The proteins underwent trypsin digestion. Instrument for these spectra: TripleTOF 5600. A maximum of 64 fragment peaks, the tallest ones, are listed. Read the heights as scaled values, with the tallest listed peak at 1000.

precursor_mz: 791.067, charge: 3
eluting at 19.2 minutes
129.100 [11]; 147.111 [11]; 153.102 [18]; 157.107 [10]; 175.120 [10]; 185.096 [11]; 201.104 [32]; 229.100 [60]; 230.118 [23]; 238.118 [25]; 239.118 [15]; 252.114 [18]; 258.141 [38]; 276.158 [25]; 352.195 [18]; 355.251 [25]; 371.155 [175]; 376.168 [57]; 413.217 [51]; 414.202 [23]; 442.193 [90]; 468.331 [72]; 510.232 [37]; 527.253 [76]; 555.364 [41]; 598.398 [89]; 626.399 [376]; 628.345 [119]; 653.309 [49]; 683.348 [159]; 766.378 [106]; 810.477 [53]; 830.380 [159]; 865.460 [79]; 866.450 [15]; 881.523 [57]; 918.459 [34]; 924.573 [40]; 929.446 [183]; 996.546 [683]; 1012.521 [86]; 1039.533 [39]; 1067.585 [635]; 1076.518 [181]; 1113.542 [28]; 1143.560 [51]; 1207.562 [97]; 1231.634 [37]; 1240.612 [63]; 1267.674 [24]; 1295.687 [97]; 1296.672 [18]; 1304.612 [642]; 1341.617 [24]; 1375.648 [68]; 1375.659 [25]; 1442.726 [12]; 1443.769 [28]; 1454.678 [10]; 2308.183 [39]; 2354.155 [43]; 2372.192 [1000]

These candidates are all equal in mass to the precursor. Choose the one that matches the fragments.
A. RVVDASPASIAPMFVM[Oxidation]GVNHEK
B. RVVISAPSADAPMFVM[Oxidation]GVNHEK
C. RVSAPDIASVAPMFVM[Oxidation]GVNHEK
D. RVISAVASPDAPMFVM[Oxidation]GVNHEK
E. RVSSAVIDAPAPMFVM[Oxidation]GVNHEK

RVVISAPSADAPMFVM[Oxidation]GVNHEK, candidate B.

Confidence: 0.99
Labelled peaks:
ion	m/z
b10+	996.55
y11+	1304.61
b11+	1067.59
b6+	626.40
y8+	929.45
y9+	1076.52
int. PSAD	371.16
y7+	830.38
y6+	683.35
y10+	1207.56
b13+	1295.69
int. PSADA	442.19
y9-CH4SO+	1012.52
y4+	527.25
b4+	468.33
y12+	1375.65
y11-CH4SO+	1240.61
int. PM	229.10
int. PMF	376.17
b9+	881.52
b8+	810.48
y3+	413.22
y10-CH4SO+	1143.56
b5+	555.36
b20-H2O++	1039.53
y2-H2O+	258.14
y4-NH3+	510.23
int. PM-CO	201.10
y2+	276.16
b3+	355.25
b14+	1442.73
y1+	147.11